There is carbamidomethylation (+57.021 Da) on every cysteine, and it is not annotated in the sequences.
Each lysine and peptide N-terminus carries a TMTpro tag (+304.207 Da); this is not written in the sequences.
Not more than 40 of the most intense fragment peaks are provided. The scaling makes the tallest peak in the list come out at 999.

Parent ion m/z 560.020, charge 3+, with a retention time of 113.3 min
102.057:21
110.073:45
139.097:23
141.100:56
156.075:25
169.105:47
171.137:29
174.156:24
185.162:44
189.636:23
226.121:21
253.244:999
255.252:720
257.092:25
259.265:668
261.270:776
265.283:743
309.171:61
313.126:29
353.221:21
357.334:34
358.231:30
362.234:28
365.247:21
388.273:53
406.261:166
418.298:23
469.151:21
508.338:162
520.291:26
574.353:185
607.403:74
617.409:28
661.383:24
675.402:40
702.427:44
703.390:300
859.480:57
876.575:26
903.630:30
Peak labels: 508.338 [y(2) +GK], 607.403 [y(3) +V], 876.575 [y(6) +GVL], 406.261 [b(1) +T], 574.353 [b(3) +PA], 703.390 [b(4) +E], 859.480 [b(6) +VG]
Candidate: TPAEVGVLVGK (0.99)
PTMs: only the fixed ones | Intensity explained: 17% | Bond coverage: 7 of 10 | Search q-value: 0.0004 | Organism: Cricetulus griseus

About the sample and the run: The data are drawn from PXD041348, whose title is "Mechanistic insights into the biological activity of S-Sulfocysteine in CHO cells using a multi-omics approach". The material is from Cricetulus griseus. The sample: run type: fraction series; strain: CHO-K1 GS; material: cells; extract: tryptic peptides, high pH reversed-phase fraction; fraction: fraction 3. Proteins were cut into peptides with trypsin. Acquisition was done on timsTOF Pro.